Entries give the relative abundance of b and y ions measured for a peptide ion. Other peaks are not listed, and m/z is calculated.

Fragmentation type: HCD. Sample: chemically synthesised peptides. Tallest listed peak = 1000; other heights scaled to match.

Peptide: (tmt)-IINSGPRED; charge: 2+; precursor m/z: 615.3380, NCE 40
134.045 = 80 <y1> / 343.254 = 1000 <b1> / 456.338 = 390 <b2> / 484.298 = 490 <b7(2+)> / 516.241 = 160 <y4> / 548.819 = 170 <b8(2+)> / 570.381 = 500 <b3> / 573.263 = 130 <y5> / 657.413 = 340 <b4> / 660.295 = 230 <y6>
714.435 = 790 <b5> / 774.338 = 290 <y7> / 887.422 = 850 <y8>

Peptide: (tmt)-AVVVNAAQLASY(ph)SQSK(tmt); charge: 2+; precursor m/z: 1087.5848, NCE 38
301.207 = 690 <b1> / 376.276 = 910 <y1> / 400.276 = 920 <b2> / 463.308 = 340 <y2> / 499.344 = 1000 <b3> / 591.366 = 120 <y3> / 598.413 = 540 <b4> / 678.398 = 220 <y4> / 712.456 = 410 <b5> / 783.493 = 330 <b6>
854.530 = 290 <b7> / 921.428 = 100 <y5> / 982.588 = 290 <b8> / 1008.460 = 150 <y6> / 1079.497 = 280 <y7> / 1095.672 = 130 <b9> / 1166.709 = 100 <b10> / 1192.581 = 140 <y8>

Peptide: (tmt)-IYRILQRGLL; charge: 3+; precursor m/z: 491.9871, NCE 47
132.102 = 300 <y1> / 331.713 = 570 <b3(2+)> / 343.254 = 1000 <b1> / 388.255 = 120 <b4(2+)> / 444.797 = 200 <b5(2+)> / 458.309 = 80 <y4> / 506.318 = 400 <b2> / 508.826 = 340 <b6(2+)> / 566.353 = 140 <y9(2+)> / 586.367 = 580 <y5>
699.451 = 510 <y6> / 812.535 = 240 <y7>

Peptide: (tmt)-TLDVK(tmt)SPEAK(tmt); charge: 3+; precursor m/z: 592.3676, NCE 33
331.218 = 130 <b1> / 337.208 = 40 <y4(2+)> / 376.276 = 90 <y1> / 444.302 = 80 <b2> / 447.313 = 200 <y2> / 508.331 = 190 <b5(2+)> / 551.847 = 320 <b6(2+)> / 559.329 = 720 <b3> / 576.355 = 40 <y3> / 608.887 = 1000 <y7(2+)>
658.397 = 70 <b4> / 664.895 = 140 <b8(2+)> / 666.400 = 100 <y8(2+)> / 673.408 = 300 <y4> / 700.414 = 40 <b9(2+)> / 722.942 = 80 <y9(2+)> / 760.440 = 140 <y5>

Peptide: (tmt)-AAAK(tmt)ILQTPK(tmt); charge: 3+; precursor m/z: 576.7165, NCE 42
301.207 = 270 <b1> / 372.244 = 210 <b2> / 376.276 = 910 <y1> / 400.773 = 410 <b4(2+)> / 457.315 = 320 <b5(2+)> / 473.328 = 1000 <y2> / 513.857 = 250 <b6(2+)> / 574.376 = 240 <y3> / 577.887 = 330 <b7(2+)> / 628.411 = 190 <b8(2+)>
702.435 = 150 <y4> / 714.471 = 70 <y9(2+)> / 800.539 = 90 <b4> / 815.519 = 170 <y5> / 913.624 = 60 <b5> / 928.603 = 90 <y6>

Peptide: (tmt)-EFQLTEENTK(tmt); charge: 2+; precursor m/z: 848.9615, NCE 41
359.213 = 1000 <b1> / 376.276 = 320 <y1> / 477.323 = 190 <y2> / 506.281 = 490 <b2> / 591.366 = 160 <y3> / 634.340 = 690 <b3> / 720.409 = 130 <y4> / 747.424 = 180 <b4> / 849.452 = 100 <y5> / 950.499 = 90 <y6>
977.514 = 70 <b6> / 1063.583 = 40 <y7> / 1106.557 = 50 <b7> / 1191.642 = 10 <y8> / 1220.600 = 20 <b8> / 1338.710 = 10 <y9>

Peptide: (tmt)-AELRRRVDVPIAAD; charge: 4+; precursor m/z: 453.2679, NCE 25
134.045 = 190 <y1> / 205.082 = 130 <y2> / 409.249 = 70 <b8(3+)> / 430.250 = 30 <b2> / 442.272 = 80 <b9(3+)> / 474.623 = 50 <b10(3+)> / 512.318 = 350 <b11(3+)> / 535.997 = 1000 <b12(3+)> / 559.676 = 530 <b13(3+)> / 613.370 = 20 <b8(2+)>
767.973 = 10 <b11(2+)> / 803.491 = 20 <b12(2+)>

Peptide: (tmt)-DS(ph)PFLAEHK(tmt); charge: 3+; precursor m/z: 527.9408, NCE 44
257.171 = 520 <y2(2+)> / 321.692 = 20 <y3(2+)> / 345.197 = 250 <b1> / 357.211 = 70 <y4(2+)> / 376.276 = 1000 <y1> / 413.753 = 30 <y5(2+)> / 512.195 = 250 <b2> / 513.335 = 480 <y2> / 609.248 = 10 <b3> / 642.377 = 160 <y3>
713.414 = 200 <y4> / 756.317 = 260 <b4> / 826.498 = 40 <y5> / 869.401 = 30 <b5>

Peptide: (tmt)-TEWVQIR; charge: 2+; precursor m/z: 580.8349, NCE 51
175.119 = 710 <y1> / 288.203 = 120 <y2> / 331.218 = 290 <b1> / 460.260 = 1000 <b2> / 515.330 = 40 <y4> / 646.340 = 300 <b3> / 701.409 = 50 <y5> / 745.408 = 50 <b4> / 830.452 = 10 <y6>

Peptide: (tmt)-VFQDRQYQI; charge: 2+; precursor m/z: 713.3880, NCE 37
132.102 = 40 <y1> / 260.160 = 110 <y2> / 329.239 = 1000 <b1> / 423.224 = 40 <y3> / 438.250 = 530 <b5(2+)> / 476.307 = 440 <b2> / 502.280 = 190 <b6(2+)> / 551.282 = 10 <y4> / 583.811 = 230 <b7(2+)> / 604.366 = 390 <b3>
647.841 = 460 <b8(2+)> / 707.383 = 730 <y5> / 719.393 = 750 <b4> / 822.410 = 90 <y6> / 875.494 = 100 <b5> / 950.469 = 120 <y7> / 1003.552 = 20 <b6> / 1097.537 = 490 <y8> / 1166.616 = 30 <b7> / 1294.674 = 10 <b8>

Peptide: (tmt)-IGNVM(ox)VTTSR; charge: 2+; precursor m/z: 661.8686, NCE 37
175.119 = 877 <y1> / 262.151 = 246 <y2> / 343.254 = 846 <b1> / 363.199 = 246 <y3> / 400.276 = 215 <b2> / 464.246 = 185 <y4> / 514.319 = 708 <b3> / 563.315 = 261 <y5> / 613.387 = 1000 <b4> / 710.350 = 31 <y6>
760.422 = 323 <b5> / 809.419 = 31 <y7> / 859.491 = 292 <b6> / 923.461 = 31 <y8> / 960.539 = 92 <b7> / 980.483 = 200 <y9> / 1061.586 = 46 <b8>